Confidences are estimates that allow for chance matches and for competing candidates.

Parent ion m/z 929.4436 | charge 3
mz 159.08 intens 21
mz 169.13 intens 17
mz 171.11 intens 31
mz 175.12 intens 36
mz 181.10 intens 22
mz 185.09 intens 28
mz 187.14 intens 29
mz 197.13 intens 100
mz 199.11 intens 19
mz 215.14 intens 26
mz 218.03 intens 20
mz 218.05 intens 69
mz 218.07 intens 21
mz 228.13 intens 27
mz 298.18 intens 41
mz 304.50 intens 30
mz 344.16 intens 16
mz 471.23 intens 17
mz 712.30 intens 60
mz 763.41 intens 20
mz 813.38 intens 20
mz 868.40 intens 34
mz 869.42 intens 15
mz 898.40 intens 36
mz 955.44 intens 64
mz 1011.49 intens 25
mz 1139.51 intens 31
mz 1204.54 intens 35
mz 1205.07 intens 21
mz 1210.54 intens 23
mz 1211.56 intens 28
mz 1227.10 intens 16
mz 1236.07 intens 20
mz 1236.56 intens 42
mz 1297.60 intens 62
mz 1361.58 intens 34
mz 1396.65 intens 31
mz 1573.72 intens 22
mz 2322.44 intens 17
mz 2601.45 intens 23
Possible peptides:
  LTTPTYGDLNHLVSATM[+15.9949]SGVTTC[+119.0041]LR, probability 0.35
Neutral mass: 2785.309 Da
What each peak is: internal-SA at 159.08 | internal-TP-CO at 171.11 | y(1) at 175.12 | internal-TP-H2O at 181.10 | a(2) at 187.14 | b(2)-H2O at 197.13 | internal-TP at 199.11 | b(2) at 215.14 | internal-LN at 228.13 | b(3)-H2O at 298.18 | y(5) at 712.30 | y(7) at 868.40 | y(8) at 955.44 | y(10)-CH4SO at 1139.51 | y(22)^2+ at 1236.07 | b(24)-H2O^2+ at 1297.60 | y(12) at 1361.58 | y(13)-CH4SO at 1396.65 | y(14) at 1573.72

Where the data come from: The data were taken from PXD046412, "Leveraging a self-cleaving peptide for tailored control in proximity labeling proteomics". The sample is from Homo sapiens. The protease here was trypsin. Mass spectrometer used: Q Exactive HF. The software merged each recognised isotope cluster into one peak at charge 1.